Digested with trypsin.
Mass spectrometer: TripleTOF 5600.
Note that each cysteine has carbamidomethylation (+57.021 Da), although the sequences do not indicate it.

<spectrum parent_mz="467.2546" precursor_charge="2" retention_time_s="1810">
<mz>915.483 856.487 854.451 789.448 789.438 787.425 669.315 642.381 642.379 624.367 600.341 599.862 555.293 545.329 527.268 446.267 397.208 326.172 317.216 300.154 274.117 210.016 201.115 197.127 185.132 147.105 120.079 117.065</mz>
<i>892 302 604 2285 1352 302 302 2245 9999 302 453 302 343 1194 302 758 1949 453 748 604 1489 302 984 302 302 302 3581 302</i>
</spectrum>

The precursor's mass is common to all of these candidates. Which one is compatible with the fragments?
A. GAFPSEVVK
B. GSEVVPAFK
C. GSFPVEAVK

It is C, GSFPVEAVK.

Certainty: 99%
Fragment matches: a2 = 117.065 | Imm-F = 120.079 | b3-18 = 274.117 | VEA internal = 300.154 | y3 = 317.216 | PVE internal = 326.172 | PVEA internal = 397.208 | y5 = 545.329 | y6-18 = 624.367 | y6 = 642.381 | y7 = 789.448